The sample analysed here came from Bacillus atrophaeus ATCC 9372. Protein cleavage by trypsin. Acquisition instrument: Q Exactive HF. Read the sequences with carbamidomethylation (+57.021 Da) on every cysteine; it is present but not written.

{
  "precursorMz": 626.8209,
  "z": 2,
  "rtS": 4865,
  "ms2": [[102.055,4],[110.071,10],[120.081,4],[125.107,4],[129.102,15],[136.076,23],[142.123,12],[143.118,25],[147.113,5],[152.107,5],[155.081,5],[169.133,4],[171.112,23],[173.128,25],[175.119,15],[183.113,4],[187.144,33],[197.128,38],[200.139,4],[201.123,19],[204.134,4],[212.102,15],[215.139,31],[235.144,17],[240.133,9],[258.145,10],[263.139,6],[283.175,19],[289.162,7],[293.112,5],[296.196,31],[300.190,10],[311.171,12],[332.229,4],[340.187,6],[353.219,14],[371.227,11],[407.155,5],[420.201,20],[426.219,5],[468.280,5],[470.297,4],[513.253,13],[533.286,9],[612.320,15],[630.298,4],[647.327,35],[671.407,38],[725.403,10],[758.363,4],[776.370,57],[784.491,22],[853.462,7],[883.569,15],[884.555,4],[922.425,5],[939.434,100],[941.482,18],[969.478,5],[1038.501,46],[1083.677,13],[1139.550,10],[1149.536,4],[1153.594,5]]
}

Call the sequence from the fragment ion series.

Precursor m/z = 626.8209, charge = 2+, neutral mass = 1251.627 Da.

Reading the y ions from the C-terminus, with water plus a proton (19.018) as the start:
y1 175.119: +156.101 = R
y2 289.162: +114.043 = N
y3 420.201: +131.039 = M
y4 533.286: +113.085 = L/I
y5 647.327: +114.041 = N
y6 776.370: +129.043 = E
y7 939.434: +163.064 = Y
y8 1038.501: +99.067 = V
y9 1139.550: +101.049 = T
Gap between the last y ion and the whole peptide (MH+): 113.08 = L/I

The assignment is LTVYENIMNR, and calculation gives its mass as 1251.628 Da. These steps cannot tell L from I.

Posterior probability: 99%
Peaks accounted for:
102.055,immonium E
136.076,immonium Y
173.128,internal TV-CO
175.119,y1
183.113,internal TV-H2O
187.144,a2
197.128,b2-H2O
201.123,internal TV
215.139,b2
235.144,internal VY-CO
263.139,internal VY
289.162,y2
293.112,internal YE
296.196,b3-H2O
407.155,internal YEN
420.201,y3
533.286,y4
630.298,y5-NH3
647.327,y5
758.363,y6-H2O
776.370,y6
939.434,y7
1038.501,y8
1139.550,y9
Probably mixed in: AVSLVLPELKGK (2+), giving y1 147.113, b2 171.112, y2 204.134, b3 258.145, y3 332.229, b4 371.227, b5 470.297, y6 671.407, y7 784.491, y10 1083.677